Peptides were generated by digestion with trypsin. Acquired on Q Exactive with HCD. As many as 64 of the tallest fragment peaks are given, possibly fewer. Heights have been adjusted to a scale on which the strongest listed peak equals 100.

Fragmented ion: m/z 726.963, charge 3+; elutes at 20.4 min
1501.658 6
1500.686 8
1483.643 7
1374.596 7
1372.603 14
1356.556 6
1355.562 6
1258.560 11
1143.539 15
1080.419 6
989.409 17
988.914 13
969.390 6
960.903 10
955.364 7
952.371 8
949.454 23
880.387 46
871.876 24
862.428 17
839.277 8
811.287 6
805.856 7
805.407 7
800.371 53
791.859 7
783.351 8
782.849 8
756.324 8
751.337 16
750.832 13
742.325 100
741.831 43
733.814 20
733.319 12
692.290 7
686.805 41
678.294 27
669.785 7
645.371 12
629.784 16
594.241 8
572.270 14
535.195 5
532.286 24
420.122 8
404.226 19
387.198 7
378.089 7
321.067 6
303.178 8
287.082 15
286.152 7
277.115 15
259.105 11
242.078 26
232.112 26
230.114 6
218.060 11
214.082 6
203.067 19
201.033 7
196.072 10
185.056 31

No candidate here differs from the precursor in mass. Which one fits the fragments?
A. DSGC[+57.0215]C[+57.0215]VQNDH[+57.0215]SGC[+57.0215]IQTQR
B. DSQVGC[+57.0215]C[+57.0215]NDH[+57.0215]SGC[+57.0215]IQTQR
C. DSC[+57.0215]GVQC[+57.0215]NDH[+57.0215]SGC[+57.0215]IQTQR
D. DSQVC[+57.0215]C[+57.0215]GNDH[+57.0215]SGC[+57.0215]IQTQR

A, that is, DSGC[+57.0215]C[+57.0215]VQNDH[+57.0215]SGC[+57.0215]IQTQR.

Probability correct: 90%
Fragment assignments: y2 = 303.178; y3 = 404.226; y4 = 532.286; y5 = 645.371; y6 = 805.407; y7 = 862.428; y8 = 949.454; y9 = 1143.539; y9^2 = 572.270; y10 = 1258.560; y10^2 = 629.784; y11 = 1372.603; y11^2 = 686.805; y12 = 1500.686; y12^2 = 750.832; y13^2 = 800.371; y14^2 = 880.387; y16^2 = 988.914; b2 = 203.067; b4 = 420.122; y2-NH3 = 286.152; y3-NH3 = 387.198; y11-NH3 = 1355.562; y11-NH3^2 = 678.294; y12-NH3 = 1483.643; y12-H2O^2 = 741.831; y12-NH3^2 = 742.325; y13-NH3^2 = 791.859; y14-NH3^2 = 871.876; b2-H2O = 185.056; b3-H2O = 242.078; int(GC[+57.0215]) = 218.060; int(QT) = 230.114; int(C[+57.0215]C[+57.0215]) = 321.067; int(GC[+57.0215]C[+57.0215]) = 378.089; y12^2+i = 751.337; y16^2+i = 989.409; y11-NH3+i = 1356.556